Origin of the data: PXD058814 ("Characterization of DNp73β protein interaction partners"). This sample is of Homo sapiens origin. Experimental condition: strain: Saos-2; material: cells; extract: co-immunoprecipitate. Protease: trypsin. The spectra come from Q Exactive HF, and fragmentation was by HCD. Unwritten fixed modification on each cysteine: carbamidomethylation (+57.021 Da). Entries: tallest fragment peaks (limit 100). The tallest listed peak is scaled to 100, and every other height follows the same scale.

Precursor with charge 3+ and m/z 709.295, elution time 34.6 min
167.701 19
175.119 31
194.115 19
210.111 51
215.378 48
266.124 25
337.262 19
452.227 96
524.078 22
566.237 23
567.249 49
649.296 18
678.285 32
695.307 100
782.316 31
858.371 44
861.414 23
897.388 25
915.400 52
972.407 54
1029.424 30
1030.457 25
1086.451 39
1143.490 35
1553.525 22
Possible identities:
- HQGGWTDGGSGGGGGYQDGGYR [firm, 99%]
Calculated monoisotopic mass: 2124.8634 Da
Share of listed intensity explained: 73%
Bonds covered: 13 of 21
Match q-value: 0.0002
Residues whose order the peaks leave open: H1-Q2, G3-W5, T6-D7, G8-S10, G19-Y21
Labelled peaks: {"695.307": "y6", "452.227": "y4", "972.407": "y9", "915.400": "y8", "567.249": "y5", "858.371": "y7", "1086.451": "y11", "1143.490": "y12", "678.285": "y6-17", "782.316": "b7", "175.119": "y1", "1029.424": "y10", "266.124": "b2", "897.388": "y8-18", "566.237": "b5", "649.296": "b6-18"}